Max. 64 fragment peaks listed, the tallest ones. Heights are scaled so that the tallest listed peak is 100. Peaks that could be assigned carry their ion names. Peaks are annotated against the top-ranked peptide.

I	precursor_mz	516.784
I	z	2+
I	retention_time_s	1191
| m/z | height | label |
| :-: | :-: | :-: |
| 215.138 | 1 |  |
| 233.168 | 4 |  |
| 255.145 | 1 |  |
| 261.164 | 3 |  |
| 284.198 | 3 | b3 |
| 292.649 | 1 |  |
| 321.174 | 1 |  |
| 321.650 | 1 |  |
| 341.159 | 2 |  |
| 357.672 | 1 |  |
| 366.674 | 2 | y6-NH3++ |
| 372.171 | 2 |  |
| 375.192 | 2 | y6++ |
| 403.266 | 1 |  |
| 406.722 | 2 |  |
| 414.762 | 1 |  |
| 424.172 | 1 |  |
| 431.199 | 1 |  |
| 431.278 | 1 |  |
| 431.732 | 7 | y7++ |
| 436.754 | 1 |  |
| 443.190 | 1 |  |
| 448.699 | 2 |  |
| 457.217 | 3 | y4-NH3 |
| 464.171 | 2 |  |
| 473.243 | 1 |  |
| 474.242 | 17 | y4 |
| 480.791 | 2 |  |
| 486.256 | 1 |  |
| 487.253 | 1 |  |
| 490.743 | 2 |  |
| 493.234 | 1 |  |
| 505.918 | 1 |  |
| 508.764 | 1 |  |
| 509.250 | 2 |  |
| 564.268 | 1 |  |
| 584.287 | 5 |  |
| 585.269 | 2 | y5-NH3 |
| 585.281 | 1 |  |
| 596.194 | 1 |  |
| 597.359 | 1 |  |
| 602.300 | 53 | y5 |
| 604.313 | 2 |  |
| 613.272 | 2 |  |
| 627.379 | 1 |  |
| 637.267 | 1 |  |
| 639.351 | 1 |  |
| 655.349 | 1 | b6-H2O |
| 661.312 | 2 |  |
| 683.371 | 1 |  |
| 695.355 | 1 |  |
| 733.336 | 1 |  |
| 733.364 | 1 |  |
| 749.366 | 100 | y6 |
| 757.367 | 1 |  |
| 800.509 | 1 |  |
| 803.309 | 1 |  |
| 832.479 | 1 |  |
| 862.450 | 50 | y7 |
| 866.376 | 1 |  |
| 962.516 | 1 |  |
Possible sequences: {"AVIFQNNAR": 0.98}
Modifications: none
Molecular formula: C45H73N15O13
Calculated monoisotopic mass: 1031.5512 Da
Intensity explained: 76%
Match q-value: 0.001
Taxon: Bos taurus
Residues the ladder does not order: A1-V2, N6-R9

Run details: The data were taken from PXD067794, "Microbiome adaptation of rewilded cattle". organism=Bos taurus. The study examines the gut microbiome of a herd of rewilded cattle foraging on forest plants, grasses and seaweeds, using metagenomics, metaproteomics and plant DNA sequencing. Faecal samples from one collection period were analysed by metaproteomics to see which forages are digested and how microbial functions look. Sample conditions: material: feces; setting: rewilded free-ranging herd, forest and coastal foraging; extract: microbial cell protein, in-gel tryptic digest. Protein digestion was performed with trypsin. MS/MS acquired on timsTOF Pro.